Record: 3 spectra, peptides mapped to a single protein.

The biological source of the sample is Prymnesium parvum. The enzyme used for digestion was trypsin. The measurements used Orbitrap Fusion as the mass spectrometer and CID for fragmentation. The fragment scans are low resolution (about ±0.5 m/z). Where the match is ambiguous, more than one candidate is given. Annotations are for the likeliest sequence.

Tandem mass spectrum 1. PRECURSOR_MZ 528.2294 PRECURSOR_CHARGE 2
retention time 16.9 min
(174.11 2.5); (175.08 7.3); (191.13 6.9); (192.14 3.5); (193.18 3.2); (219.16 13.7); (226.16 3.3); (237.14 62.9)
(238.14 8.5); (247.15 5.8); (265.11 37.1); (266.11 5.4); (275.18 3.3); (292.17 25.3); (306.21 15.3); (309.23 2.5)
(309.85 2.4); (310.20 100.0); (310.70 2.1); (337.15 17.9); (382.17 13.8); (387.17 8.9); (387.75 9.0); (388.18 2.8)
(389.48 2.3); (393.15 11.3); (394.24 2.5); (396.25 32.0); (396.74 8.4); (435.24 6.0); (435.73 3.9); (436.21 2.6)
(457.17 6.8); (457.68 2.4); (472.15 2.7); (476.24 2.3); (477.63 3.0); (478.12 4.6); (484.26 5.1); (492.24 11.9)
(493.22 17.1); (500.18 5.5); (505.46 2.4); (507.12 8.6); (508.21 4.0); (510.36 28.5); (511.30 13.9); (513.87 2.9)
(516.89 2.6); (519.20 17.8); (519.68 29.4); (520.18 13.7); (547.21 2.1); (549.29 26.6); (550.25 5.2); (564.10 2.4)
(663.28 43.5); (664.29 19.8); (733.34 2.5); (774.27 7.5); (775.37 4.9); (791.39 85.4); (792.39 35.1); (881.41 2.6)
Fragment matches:
791.39  y7
237.14  a2
663.28  y6
265.11  b2
792.39  y7 13C
396.25  y7++
549.29  y5
664.29  y6 13C
519.20  p-H2O++
306.21  y2
492.24  y4
393.15  b3
387.17  y7-H2O++
507.12  b4
774.27  y7-NH3
175.08  y1
435.24  y3
247.15  b2-H2O
550.25  y5 13C
275.18  y5++
881.41  b8
733.34  b7-NH3
394.24  b3 13C
547.21  b5-NH3
Best match: TYQNGGEMR, 99%

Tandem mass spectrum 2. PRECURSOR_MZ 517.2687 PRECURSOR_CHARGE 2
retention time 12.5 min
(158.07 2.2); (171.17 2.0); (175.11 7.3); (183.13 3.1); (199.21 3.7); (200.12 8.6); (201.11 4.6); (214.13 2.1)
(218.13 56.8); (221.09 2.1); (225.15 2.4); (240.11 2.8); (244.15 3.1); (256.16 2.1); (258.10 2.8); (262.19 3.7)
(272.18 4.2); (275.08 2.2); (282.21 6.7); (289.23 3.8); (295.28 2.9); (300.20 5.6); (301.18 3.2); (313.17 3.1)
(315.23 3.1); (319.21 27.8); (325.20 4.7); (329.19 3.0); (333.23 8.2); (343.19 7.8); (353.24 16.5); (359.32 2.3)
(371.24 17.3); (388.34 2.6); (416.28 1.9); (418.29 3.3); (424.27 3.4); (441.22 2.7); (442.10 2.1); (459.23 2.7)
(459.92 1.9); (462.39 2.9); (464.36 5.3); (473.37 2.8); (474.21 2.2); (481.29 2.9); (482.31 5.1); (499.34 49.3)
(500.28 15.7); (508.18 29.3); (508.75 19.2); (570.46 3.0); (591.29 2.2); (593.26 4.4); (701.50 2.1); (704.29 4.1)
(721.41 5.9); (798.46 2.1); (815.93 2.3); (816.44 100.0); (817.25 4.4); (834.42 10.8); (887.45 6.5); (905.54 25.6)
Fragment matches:
816.44  b7
218.13  y2
508.18  p-H2O++
905.54  y8
834.42  y7
200.12  b2
333.23  y3
721.41  y6
817.25  b7 13C
593.26  y5
704.29  y6-NH3
424.27  b4-NH3
315.23  y3-H2O
313.17  b3
183.13  b2-NH3
570.46  b5
295.28  b3-H2O
441.22  b4
798.46  b7-H2O
701.50  b6
Best match: KAIQEMDAK, 99%

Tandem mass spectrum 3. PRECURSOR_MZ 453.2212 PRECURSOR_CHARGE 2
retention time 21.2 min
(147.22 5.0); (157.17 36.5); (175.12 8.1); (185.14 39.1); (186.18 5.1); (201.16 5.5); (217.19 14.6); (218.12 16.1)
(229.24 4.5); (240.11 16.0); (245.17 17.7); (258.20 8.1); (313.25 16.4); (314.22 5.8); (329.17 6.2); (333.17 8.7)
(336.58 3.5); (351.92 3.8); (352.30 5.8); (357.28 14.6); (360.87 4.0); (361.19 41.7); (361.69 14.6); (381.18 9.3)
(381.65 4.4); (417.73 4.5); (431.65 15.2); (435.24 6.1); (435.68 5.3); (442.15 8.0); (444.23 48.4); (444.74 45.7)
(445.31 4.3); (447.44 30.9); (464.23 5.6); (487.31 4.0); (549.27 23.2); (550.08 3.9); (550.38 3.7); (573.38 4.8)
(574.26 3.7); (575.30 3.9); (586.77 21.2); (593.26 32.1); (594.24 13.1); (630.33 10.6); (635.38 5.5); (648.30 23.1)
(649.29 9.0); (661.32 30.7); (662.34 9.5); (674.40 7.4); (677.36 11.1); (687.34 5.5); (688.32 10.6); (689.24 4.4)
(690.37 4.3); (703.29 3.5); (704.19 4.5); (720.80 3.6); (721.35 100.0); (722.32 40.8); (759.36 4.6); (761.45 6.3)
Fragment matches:
721.35  y6
444.23  p-H2O++
361.19  y6++
722.32  y6 13C
185.14  b2
157.17  a2
593.26  y5
313.25  b3
218.12  y2
594.24  y5 13C
688.32  b6
333.17  y3
442.15  b4
464.23  y4
201.16  y2-NH3
147.22  y1
573.38  b5
759.36  b7
417.73  y7++
689.24  b6 13C
575.30  y5-H2O
703.29  y6-H2O
Best match: AIQEMDAK, 99%

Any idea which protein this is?
CSC1/OSCA1-like cytosolic domain-containing protein (AB1Y20_010460, A0AB34IPL9).

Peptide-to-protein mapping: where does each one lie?
TYQNGGEMR (170-178), KAIQEMDAK (349-357), AIQEMDAK (350-357).

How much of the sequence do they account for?
That is 18 of 855 residues, so 2%.